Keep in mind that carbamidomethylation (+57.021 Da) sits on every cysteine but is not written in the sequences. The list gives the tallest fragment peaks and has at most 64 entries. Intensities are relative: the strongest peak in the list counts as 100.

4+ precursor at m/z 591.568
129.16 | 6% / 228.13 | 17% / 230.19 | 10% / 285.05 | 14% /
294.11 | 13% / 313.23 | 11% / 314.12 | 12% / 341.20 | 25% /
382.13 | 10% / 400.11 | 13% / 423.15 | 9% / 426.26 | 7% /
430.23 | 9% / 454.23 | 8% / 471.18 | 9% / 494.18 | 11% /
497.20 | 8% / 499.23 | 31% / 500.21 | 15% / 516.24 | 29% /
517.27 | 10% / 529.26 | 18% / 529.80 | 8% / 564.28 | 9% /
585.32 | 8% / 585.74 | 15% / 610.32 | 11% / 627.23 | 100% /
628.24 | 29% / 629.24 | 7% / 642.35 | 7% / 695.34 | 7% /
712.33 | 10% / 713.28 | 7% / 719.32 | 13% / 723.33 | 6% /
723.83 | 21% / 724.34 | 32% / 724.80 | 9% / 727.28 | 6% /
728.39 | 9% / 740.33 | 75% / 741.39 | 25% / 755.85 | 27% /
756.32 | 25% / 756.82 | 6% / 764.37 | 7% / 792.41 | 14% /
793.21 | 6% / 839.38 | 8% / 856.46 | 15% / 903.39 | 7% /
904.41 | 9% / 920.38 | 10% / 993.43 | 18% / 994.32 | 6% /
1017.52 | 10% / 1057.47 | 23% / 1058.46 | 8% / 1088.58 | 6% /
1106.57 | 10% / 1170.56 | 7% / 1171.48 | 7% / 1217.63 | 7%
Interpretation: HFDVQLLGGIILHQGQIAEM[Oxidation]K
Est. probability: 0.99
Also possible: -
Modifications: oxidation on M20
Theoretical neutral mass: 2362.2467 Da
Explained intensity: 56%
Backbone bonds with an ion: 15 of 20
Protein's organism: Trichodesmium erythraeum
Precursor neutral mass: 2362.243 Da
Assigned peaks:
- 294.11: y2 +M[Oxidation]K
- 423.15: y3 +E
- 494.18: y4 +A
- 792.41: y7 +GQI
- 920.38: y8 +Q
- 1057.47: y9 +H
- 529.26: y9++
- 1170.56: y10 +L
- 585.74: y10++
- 642.35: y11++ +I
- 727.28: y13++ +GI
- 755.85: y14++ +G
- 285.05: b2 +HF
- 400.11: b3 +D
- 499.23: b4 +V
- 627.23: b5 +Q
- 314.12: b5++
- 740.33: b6 +L
- 129.16: y1-H2O
- 903.39: y8-NH3
- 382.13: b3-H2O
- 610.32: b5-NH3
- 723.33: b6-NH3
- 471.18: a4
- 712.33: a6
- 628.24: b5 isotope
- 741.39: b6 isotope
- 793.21: y7 isotope
- 1058.46: y9 isotope

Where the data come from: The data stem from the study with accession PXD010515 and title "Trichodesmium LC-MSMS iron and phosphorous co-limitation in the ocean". Species: Trichodesmium erythraeum IMS101. Conditions of this sample: strain: IMS101. Proteins were proteolysed with trypsin. MS/MS acquired on Orbitrap Fusion. Low-resolution MS/MS; allow 0.5 m/z on fragment masses.